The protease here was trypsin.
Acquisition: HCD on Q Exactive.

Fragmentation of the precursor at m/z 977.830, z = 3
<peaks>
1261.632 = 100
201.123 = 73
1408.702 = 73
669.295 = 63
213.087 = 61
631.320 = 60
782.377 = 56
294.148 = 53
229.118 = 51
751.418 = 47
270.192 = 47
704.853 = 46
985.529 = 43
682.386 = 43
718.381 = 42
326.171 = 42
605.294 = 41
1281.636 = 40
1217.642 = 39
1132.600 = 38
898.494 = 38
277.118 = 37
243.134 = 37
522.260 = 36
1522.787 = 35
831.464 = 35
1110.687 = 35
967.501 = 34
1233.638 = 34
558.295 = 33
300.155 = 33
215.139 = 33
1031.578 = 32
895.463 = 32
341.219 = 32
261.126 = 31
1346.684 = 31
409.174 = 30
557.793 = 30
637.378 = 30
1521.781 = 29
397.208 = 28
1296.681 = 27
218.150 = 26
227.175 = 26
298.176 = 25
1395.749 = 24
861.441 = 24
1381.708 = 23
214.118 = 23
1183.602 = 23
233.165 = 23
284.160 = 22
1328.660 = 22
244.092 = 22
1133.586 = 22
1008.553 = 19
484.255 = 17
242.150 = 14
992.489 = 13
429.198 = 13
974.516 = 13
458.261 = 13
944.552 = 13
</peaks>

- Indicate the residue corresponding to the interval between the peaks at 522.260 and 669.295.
  For a gap of 147.035, the match is methionine (M) with oxidation, with residue mass 147.035.

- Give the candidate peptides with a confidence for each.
  RLPGNVNFSFEFIEGESLLLM[Oxidation]LDM[Oxidation]K (99%)

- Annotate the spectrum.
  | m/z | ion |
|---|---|
| 201.12 | int(SL) |
| 214.12 | int(NV) |
| 215.14 | int(IE-CO) |
| 227.18 | int(LL) |
| 229.12 | int(LD) |
| 243.13 | int(IE) |
| 261.13 | int(LM[Oxidation]) |
| 270.19 | b2 |
| 277.12 | y2-NH3 |
| 294.15 | y2 |
| 300.16 | int(IEG) |
| 409.17 | y3 |
| 429.20 | int(IEGE) |
| 458.26 | y4-CH4SO |
| 484.26 | b9-H2O(2+) |
| 522.26 | y4 |
| 557.79 | b10-H2O(2+) |
| 558.30 | b10-H2O(2+) 13C |
| 605.29 | y5-CH4SO |
| 631.32 | b11(2+) |
| 637.38 | b6 |
| 669.30 | y5 |
| 704.85 | b12(2+) |
| 718.38 | y6-CH4SO |
| 751.42 | b7 |
| 782.38 | y6 |
| 831.46 | y7-CH4SO |
| 895.46 | y7 |
| 898.49 | b8 |
| 944.55 | y8-CH4SO |
| 967.50 | b9-H2O |
| 985.53 | b9 |
| 1008.55 | y8 |
| 1031.58 | y9-CH4SO |
| 1132.60 | b10 |
| 1217.64 | y11-CH4SO |
| 1233.64 | a11 |
| 1261.63 | b11 |
| 1281.64 | y11 |
| 1346.68 | y12-CH4SO |
| 1408.70 | b12 |
| 1521.78 | b13 |
| 1522.79 | b13 13C |

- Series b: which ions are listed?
  b2, b6, b7, b8, b9, b10, b11, b12 and b13.

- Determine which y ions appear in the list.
  y2, y3, y4, y5, y6, y7, y8 and y11.

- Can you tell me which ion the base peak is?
  Identity of m/z 1261.632: b11 - the first 11 residues (RLPGNVNFSFE), charge 1+.

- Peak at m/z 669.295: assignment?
  m/z 669.295, ion y5, the last 5 residues (MLDMK), charge 1+.